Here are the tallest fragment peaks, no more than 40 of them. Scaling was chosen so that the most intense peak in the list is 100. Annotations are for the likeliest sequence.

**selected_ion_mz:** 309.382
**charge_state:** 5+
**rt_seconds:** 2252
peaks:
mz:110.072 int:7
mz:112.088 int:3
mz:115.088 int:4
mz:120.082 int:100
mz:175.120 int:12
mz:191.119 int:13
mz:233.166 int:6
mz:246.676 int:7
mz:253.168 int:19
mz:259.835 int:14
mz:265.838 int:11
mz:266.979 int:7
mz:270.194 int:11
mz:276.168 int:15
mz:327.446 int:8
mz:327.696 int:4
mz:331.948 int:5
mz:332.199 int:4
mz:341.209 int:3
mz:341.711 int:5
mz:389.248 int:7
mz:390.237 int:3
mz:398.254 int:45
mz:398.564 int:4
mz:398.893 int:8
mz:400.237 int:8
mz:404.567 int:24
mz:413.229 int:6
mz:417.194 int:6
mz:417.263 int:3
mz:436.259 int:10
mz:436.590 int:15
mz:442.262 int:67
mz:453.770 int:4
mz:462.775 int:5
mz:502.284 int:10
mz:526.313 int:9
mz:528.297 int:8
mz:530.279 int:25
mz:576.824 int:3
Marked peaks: y1 +R at 175.120 | y2 +T at 276.168 | y3 +H at 413.229 | y4 +L at 526.313 | y5²⁺ +R at 341.711 | y6²⁺ +I at 398.254 | y6³⁺ at 265.838 | y7²⁺ +E at 462.775 | y8²⁺ +M at 528.297 | y9³⁺ +R at 404.567 | y10³⁺ +L at 442.262 | b3 +AFL at 332.199 | y6-H2O²⁺ at 389.248 | y7-H2O²⁺ at 453.770 | a2 at 191.119 | internal-LR at 270.194 | internal-RME at 417.194 | internal-FLR at 417.263 | internal-LRME at 530.279 | imm(H) at 110.072 | imm(R-NH3) at 112.088 | imm(F) at 120.082
Suggested sequence: AFLRMEIRLHTR 0.99
Mods: none; Formula: C68H115N23O16S; Monoisotopic mass: 1541.8613 Da; Bonds covered: 10 of 11; Protein's organism: Homo sapiens; Residues the ladder does not order: A1-F2

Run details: Origin (species): Homo sapiens. The proteins underwent trypsin digestion. Spectra were acquired by HCD fragmentation.